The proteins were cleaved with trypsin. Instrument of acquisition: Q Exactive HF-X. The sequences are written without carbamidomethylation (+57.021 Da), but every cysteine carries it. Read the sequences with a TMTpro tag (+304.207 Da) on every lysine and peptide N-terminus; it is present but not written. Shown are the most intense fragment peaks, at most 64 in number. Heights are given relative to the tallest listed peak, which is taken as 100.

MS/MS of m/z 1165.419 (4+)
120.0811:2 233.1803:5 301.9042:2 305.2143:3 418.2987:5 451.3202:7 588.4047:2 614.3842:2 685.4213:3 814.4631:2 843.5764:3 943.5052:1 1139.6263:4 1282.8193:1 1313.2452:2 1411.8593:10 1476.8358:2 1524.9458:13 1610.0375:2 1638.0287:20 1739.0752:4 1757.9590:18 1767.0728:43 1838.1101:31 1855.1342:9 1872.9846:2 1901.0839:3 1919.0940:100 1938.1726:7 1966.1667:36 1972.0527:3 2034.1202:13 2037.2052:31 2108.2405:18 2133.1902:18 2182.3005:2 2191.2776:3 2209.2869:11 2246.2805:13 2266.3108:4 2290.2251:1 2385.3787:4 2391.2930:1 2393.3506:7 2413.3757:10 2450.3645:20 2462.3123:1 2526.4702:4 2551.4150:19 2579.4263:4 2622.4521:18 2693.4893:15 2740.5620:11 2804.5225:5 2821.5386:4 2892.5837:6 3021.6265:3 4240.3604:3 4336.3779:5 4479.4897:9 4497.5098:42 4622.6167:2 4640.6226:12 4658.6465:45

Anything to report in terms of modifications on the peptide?
No, none to report.

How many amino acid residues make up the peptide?
The peptide is 38 residues long.

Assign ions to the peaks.
1919.0940	y14
4658.6465	precursor
1767.0728	b14
1966.1667	b16
1838.1101	b15
2037.2052	b17
1638.0287	b13
2450.3645	y19
2551.4150	y20
2133.1902	y16
2108.2405	b18
2622.4521	y21
2693.4893	y22
2246.2805	y17
2034.1202	y15
1524.9458	b12
2740.5620	b24
2209.2869	b19
2413.3757	b21
1411.8593	b11
1938.1726	a16
2393.3506	y18
451.3202	y1
2892.5837	y24
2804.5225	y23-17
418.2987	b1
2266.3108	b20
2526.4702	b22
2385.3787	a21
2821.5386	y23
1739.0752	a14
1139.6263	y7
1901.0839	y14-18
685.4213	y3
3021.6265	y25
2191.2776	b19-18
305.2143	whole tag
843.5764	b5
614.3842	y2
588.4047	b3
814.4631	y4
120.0811	imm(F)
1610.0375	a13
943.5052	y5
1282.8193	b10

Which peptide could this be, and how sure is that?
IGLVRPGTALELLEAQAATGFIVDPVSNLRLPVEEAYK
Posterior probability: 99%

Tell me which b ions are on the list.
b1, b3, b5, b10, b11, b12, b13, b14, b15, b16, b17, b18, b19, b20, b21, b22 and b24.